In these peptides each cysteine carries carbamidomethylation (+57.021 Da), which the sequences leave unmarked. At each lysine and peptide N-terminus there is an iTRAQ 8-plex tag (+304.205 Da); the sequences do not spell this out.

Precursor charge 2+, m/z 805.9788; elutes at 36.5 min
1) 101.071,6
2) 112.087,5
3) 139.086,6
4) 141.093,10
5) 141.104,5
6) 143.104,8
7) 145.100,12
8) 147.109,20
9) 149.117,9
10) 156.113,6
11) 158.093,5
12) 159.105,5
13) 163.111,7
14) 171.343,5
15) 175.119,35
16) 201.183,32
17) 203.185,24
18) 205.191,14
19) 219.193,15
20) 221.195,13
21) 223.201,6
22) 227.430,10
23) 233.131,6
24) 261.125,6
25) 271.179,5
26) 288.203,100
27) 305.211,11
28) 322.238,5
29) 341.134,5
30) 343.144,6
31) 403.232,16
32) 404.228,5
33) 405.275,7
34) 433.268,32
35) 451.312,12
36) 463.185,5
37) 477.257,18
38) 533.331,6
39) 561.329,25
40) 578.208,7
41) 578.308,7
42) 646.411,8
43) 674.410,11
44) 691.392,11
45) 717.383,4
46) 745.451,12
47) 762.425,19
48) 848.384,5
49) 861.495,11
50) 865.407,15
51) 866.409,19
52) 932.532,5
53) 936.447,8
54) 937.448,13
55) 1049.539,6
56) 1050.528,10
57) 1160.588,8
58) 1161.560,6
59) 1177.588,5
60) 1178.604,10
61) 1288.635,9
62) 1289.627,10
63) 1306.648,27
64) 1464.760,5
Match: GDTLAVAEVK
P(correct): 90%
Chemical formula: C57[13C]14H123N17[15N]2O22
Calculated mass: 1609.9500 Da
Precursor mass error: -4.3 ppm
Share of listed intensity explained: 12%
Cleavages seen: 7 of 9
Order not fixed by the main ion series: G1-D2, E8-V9
Peak annotations: whole tag = 305.211, y_1 = 451.312, b_2 = 477.257, b_3 = 578.308, b_4 = 691.392, b_5 = 762.425, b_6 = 861.495, b_7 = 932.532
Further peaks fit a co-eluting peptide: QQLAPYSDDLR, charge 2, m/z 805.42; its peaks: y_1 = 175.119, y_2 = 288.203, y_3 = 403.232, b_2 = 561.329, b_3 = 674.410, b_4 = 745.451, y_7 = 865.407, y_10 = 1177.588

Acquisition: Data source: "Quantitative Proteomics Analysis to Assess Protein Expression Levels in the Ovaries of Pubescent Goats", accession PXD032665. The sample was obtained from Capra hircus. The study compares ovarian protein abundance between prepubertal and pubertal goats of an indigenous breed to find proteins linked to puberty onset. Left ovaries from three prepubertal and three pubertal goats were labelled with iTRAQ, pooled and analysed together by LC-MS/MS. Recorded for this sample: strain: Anhui white goat; material: ovary; itraq mix: prepubertal and pubertal ovaries. The protease used was trypsin. Which instrument? Q Exactive HF.